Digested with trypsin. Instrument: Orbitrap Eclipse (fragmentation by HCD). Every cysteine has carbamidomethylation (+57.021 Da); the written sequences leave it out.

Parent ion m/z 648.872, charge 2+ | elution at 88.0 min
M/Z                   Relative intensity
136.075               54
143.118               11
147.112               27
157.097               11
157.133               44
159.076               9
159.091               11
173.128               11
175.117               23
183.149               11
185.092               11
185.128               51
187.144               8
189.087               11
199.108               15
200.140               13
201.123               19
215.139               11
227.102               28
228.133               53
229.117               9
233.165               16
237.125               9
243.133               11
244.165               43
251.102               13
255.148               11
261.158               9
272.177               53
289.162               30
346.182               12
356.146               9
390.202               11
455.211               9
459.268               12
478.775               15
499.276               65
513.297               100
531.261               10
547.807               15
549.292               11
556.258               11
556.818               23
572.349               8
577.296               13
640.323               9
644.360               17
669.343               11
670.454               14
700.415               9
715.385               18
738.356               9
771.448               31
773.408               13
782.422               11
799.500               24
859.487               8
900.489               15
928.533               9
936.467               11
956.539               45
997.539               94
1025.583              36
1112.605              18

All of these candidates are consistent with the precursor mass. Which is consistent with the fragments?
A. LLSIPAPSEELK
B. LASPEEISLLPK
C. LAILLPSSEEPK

B; LASPEEISLLPK.

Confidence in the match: 0.99
Peaks accounted for:
513.297 y9++
185.128 b2
157.133 a2
244.165 y2
1025.583 y9
147.112 y1
799.500 y7
556.818 y10++
1112.605 y10
547.807 y10-H2O++
670.454 y6
669.343 int(PEEISL)
556.258 int(PEEIS)
356.146 int(PEE)
928.533 y8